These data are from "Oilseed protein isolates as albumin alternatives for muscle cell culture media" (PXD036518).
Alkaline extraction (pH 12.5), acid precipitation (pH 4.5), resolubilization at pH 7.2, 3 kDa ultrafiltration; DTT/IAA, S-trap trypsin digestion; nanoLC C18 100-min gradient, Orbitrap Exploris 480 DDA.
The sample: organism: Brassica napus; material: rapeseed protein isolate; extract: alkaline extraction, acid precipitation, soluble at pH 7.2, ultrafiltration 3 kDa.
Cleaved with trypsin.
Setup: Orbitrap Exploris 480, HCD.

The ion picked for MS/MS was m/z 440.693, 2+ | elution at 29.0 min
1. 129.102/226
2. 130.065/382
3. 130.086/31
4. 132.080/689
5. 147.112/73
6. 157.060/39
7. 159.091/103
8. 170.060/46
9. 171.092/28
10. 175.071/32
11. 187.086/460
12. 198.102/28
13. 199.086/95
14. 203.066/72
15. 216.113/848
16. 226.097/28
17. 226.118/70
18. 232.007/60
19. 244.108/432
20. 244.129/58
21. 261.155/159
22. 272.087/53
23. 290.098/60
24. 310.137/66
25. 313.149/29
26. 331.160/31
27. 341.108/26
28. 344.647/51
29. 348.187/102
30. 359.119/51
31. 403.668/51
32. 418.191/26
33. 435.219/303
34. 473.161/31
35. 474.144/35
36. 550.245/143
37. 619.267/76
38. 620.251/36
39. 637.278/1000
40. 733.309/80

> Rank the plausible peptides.
GWSDSSNK
Confidence: 0.99

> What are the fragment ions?
* 129.102 = y1-H2O
* 130.086 = y1-NH3
* 147.112 = y1
* 157.060 = int SS-H2O
* 159.091 = imm(W)
* 175.071 = int SS
* 203.066 = int SD
* 216.113 = a2
* 226.097 = b2-H2O
* 244.108 = b2
* 244.129 = y2-NH3
* 261.155 = y2
* 272.087 = int SDS-H2O
* 290.098 = int SDS
* 310.137 = y6-H2O²⁺
* 331.160 = y3-NH3
* 348.187 = y3
* 403.668 = y7-NH3²⁺
* 418.191 = y4-NH3
* 435.219 = y4
* 550.245 = y5
* 619.267 = y6-H2O
* 620.251 = y6-NH3
* 637.278 = y6

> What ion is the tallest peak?
Peak at m/z 637.278, assigned y6: the last 6 residues (SDSSNK), charge 1+.